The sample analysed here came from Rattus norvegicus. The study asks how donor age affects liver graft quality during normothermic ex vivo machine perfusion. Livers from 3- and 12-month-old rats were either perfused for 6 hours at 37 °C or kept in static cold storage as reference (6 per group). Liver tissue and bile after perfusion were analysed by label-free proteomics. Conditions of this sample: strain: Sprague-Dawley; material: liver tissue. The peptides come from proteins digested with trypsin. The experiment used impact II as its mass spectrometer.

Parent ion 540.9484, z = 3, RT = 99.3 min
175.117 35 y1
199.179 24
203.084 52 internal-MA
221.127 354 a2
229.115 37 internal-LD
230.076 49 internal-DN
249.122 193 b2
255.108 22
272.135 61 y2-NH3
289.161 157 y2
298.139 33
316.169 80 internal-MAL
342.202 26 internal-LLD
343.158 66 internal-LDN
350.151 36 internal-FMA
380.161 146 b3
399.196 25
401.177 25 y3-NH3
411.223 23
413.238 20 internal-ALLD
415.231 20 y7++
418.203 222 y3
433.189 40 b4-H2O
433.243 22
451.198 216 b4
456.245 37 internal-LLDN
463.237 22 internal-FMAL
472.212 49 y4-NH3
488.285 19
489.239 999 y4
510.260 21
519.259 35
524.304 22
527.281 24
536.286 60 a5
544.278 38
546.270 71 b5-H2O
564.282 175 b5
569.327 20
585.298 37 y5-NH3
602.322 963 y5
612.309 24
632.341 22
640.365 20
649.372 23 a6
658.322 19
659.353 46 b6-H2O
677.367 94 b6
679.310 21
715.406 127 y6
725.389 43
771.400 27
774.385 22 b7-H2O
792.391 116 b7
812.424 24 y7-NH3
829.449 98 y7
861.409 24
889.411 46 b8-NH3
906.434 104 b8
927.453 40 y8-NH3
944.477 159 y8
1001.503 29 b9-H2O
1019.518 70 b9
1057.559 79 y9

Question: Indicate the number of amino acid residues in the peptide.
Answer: Residue count: 14.

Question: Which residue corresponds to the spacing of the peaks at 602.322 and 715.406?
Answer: For a gap of 113.084, the match is leucine or isoleucine (L/I), with residue mass 113.084.

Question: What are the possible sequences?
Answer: {"TFMALLDNLLAENR": "very strong"}

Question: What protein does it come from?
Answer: Cytochrome P450 2D1 (Cyp2d1, P10633), residues 249 to 262.